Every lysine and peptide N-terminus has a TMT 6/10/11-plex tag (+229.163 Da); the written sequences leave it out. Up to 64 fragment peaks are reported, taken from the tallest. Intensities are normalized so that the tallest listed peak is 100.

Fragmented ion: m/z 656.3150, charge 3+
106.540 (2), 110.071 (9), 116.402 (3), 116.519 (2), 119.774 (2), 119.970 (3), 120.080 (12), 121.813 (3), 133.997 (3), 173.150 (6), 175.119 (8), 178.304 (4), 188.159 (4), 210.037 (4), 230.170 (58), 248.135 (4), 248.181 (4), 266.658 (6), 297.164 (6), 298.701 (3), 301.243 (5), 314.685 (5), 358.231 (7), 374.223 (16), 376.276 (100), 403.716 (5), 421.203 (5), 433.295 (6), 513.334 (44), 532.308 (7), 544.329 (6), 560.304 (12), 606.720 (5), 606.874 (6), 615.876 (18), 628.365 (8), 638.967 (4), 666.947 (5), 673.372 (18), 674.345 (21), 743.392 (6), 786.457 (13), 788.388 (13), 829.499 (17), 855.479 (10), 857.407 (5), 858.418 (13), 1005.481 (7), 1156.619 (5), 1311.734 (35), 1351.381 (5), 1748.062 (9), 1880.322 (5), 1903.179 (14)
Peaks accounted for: 376.276 y1; 513.334 y2; 628.365 y3; 314.685 y3(2+); 743.392 y4; 858.418 y5; 1005.481 y6; 374.223 b2; 560.304 b3; 674.345 b4; 788.388 b5; 421.203 y5-NH3(2+); 857.407 b6-H2O; 532.308 a3; 110.071 Imm-H; 120.080 Imm-F; 230.170 tag ion
Possible peptides:
1. SGWNNSSFDDDHK, 99%
Modifications: only the fixed ones
Formula: C79[13C]8H125N21[15N]2O29
Precursor error: +0.5 ppm
Bonds covered: 10 of 12
Source protein: Plakophilin 4 (PKP4, A0A8P0TC61)
Taxon: Canis lupus
Precursor neutral mass: 1965.923 Da
Specificity: one end was not made by the enzyme
Order not shown by the fragments: S1-G2

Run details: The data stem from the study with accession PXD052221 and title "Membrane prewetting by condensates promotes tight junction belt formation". The sample is from Canis lupus familiaris. Conditions of this sample: strain: MDCK-II. Protein digestion was performed with trypsin. Spectra from Orbitrap Fusion Lumos.